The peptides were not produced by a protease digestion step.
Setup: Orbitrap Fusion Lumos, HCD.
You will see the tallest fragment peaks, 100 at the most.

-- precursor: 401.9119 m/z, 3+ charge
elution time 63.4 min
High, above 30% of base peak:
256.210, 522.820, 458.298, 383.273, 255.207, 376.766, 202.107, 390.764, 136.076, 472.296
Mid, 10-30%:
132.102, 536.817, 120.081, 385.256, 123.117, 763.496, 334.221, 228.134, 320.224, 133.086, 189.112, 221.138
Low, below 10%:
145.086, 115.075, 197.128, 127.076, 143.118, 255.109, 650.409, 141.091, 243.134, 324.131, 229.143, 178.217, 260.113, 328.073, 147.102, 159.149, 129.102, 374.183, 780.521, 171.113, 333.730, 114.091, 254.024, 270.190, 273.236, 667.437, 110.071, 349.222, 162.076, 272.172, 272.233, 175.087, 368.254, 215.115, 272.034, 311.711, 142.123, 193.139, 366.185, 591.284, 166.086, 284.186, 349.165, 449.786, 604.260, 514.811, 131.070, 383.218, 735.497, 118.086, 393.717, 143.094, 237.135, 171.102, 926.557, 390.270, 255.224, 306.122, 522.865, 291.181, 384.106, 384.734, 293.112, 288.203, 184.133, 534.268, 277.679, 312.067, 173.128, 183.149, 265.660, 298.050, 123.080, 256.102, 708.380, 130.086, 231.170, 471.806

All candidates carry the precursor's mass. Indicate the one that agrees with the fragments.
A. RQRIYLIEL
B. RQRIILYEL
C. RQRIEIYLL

Select B (RQRIILYEL).

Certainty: 0.99
Peak assignments: y1 132.102, b3^2 221.138, b4^2 277.679, b5 667.437, b5^2 334.221, b6 780.521, b6^2 390.764, b7^2 472.296, b8^2 536.817, y1-18 114.091, y2-18 243.134, b5-17 650.409, b6-17 763.496, b7-17 926.557, int(RII) 383.273, immonium Y 136.076